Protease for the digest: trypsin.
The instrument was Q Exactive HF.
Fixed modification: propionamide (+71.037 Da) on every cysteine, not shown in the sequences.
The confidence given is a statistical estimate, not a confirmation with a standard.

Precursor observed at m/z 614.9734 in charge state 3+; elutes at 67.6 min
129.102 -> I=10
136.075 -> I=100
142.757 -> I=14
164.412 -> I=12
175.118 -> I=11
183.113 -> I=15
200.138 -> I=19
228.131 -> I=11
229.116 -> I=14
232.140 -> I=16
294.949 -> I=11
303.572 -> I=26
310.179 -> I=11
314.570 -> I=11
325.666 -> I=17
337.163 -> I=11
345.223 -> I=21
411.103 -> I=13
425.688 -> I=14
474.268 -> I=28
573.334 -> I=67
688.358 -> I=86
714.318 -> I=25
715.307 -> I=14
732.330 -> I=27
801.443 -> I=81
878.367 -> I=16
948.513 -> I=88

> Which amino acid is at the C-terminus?
Arginine (R).

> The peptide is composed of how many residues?
Residue count: 16.

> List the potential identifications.
QVVSGM(ox)NYFLDVELGR
Posterior probability: 99%
Other possibilities: nothing close

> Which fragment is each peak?
  136.075 immonium Y
  175.118 y1+
  200.138 a2+
  228.131 b2+
  229.116 int LD
  232.140 y2+
  310.179 b3-NH3+
  345.223 y3+
  474.268 y4+
  573.334 y5+
  688.358 y6+
  714.318 b7-H2O+
  715.307 b7-NH3+
  732.330 b7+
  801.443 y7+
  878.367 b8-NH3+
  948.513 y8+

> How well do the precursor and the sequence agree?
theoretical_mz=614.9733; error=+0.1 ppm.